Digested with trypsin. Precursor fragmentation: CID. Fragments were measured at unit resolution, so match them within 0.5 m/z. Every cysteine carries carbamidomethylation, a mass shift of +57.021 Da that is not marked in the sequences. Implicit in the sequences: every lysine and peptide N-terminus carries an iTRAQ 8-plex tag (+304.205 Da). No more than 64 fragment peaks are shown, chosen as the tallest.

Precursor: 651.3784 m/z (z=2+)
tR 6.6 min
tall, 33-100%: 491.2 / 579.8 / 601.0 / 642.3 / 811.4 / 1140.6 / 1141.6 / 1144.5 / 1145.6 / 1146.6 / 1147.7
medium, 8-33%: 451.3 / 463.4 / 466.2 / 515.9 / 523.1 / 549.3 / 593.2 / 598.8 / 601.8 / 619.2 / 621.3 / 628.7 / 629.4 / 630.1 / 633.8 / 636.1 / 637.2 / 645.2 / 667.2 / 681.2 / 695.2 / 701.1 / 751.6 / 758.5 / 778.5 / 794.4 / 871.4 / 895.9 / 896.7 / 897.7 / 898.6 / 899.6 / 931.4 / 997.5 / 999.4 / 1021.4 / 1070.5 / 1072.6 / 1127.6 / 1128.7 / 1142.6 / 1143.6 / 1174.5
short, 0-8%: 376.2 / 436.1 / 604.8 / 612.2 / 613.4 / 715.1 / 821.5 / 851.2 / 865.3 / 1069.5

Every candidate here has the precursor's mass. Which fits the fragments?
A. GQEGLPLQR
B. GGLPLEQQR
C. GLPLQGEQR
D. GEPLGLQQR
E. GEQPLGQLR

The peptide is GEPLGLQQR (D).

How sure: confident, 98%
Ion assignments:
811.4	y7
491.2	b2
758.5	b5
871.4	b6
999.4	b7
1127.6	b8
794.4	y7-NH3
642.3	p-H2O^2